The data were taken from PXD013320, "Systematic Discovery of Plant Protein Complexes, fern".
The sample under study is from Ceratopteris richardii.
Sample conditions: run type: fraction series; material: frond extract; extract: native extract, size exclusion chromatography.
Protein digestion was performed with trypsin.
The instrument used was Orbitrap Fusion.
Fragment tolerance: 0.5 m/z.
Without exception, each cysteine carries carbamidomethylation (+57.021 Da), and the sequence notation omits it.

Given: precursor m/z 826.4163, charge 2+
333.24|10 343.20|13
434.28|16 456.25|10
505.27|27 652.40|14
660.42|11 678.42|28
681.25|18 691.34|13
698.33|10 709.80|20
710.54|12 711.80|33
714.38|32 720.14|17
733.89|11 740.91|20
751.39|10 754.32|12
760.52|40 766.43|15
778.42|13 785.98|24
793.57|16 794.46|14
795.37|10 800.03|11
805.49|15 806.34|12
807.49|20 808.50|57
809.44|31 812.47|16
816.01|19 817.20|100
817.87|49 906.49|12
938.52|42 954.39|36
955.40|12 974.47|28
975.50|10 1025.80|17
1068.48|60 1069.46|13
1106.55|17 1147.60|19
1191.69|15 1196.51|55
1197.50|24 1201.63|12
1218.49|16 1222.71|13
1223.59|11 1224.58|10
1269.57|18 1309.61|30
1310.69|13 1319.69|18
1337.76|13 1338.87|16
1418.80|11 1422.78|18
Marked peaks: 333.24 (y3 +ASR), 434.28 (y4 +T), 505.27 (y5 +A), 652.40 (y6 +F), 766.43 (y7 +N), 954.39 (y9 +MG), 1068.48 (y10 +N), 1196.51 (y11 +Q), 1309.61 (y12 +L), 1422.78 (y13 +L), 711.80 (y13^2), 343.20 (b3 +TQL), 456.25 (b4 +L), 698.33 (b6 +QN), 1147.60 (b10), 1218.49 (b11 +A), 1319.69 (b12 +T), 812.47 (b7-NH3), 1201.63 (b11-NH3), 817.20 (precursor-H2O^2), 955.40 (y9 iso1), 1069.46 (y10 iso1), 1197.50 (y11 iso1), 1310.69 (y12 iso1)
Best match: TQLLQNMGNFATASR
Reliability: firm
Elemental formula: C69H114N22O23S | Theoretical neutral mass: 1650.8148 Da | Precursor error: +2.0 ppm | Explained intensity: 44% | Cleavages seen: 10 of 14 | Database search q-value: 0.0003 | From protein: Tyrosinase copper-binding domain-containing protein (KP509_05G098000, A0A8T2URK9) | Precursor neutral mass: 1650.818 Da | Residues whose order the peaks leave open: T1-Q2, M7-G8, A13-R15